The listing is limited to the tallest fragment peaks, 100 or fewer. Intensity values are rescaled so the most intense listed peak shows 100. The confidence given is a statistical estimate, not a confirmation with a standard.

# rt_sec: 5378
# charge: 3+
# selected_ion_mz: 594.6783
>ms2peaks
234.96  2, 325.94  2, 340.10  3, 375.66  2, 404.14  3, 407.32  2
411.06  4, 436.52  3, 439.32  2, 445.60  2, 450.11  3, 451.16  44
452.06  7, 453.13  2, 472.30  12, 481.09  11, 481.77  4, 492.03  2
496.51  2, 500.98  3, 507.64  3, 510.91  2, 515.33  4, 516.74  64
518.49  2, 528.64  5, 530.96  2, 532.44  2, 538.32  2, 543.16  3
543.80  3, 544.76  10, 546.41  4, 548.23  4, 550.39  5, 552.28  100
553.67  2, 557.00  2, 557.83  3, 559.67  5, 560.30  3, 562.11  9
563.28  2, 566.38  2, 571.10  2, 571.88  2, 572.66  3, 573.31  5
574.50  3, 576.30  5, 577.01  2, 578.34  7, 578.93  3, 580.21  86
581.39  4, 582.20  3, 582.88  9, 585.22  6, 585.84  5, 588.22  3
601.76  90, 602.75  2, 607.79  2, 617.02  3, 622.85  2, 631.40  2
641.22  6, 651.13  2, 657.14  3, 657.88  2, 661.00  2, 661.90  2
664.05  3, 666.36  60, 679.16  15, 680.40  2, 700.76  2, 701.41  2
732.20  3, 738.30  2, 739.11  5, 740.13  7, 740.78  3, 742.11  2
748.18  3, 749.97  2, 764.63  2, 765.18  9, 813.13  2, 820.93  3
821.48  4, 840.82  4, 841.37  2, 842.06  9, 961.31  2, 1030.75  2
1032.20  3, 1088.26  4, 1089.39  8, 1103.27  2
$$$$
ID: [TMTpro]-VIGGGDSAAAVEK[TMTpro] 99%
PTMs: a TMTpro tag on the N-terminus and a TMTpro tag on K13
Backbone bonds with an ion: 7 of 12
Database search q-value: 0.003
Specificity: one end was not made by the enzyme
Order taken from the database: I2-G4, G5-A8
Ions assigned:
404.14 → b1
451.16 → y1
452.06 → y1 iso1
472.30 → b8-H2O^2
481.09 → b8^2 or y7-H2O^2
516.74 → b9^2
552.28 → b10^2
562.11 → y2-H2O
580.21 → y2
581.39 → y2 iso1
601.76 → b11^2
631.40 → b4
666.36 → b12^2
679.16 → y3
821.48 → y5
961.31 → b8

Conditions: The sample derives from Bacillus phage SPO1. The sample: material: phage-infected cell lysate; extract: soluble protein after heat treatment (PISA); multiplexed conditions: buffer control, 3′3′-cGAMP 200 µM, 3′3′-cGG 200 µM; heat gradient 48–58 °C. The proteins were cleaved with trypsin. The spectra come from Orbitrap Eclipse, and fragmentation was by CID. Fragment masses are of low resolution, good to about 0.5 m/z.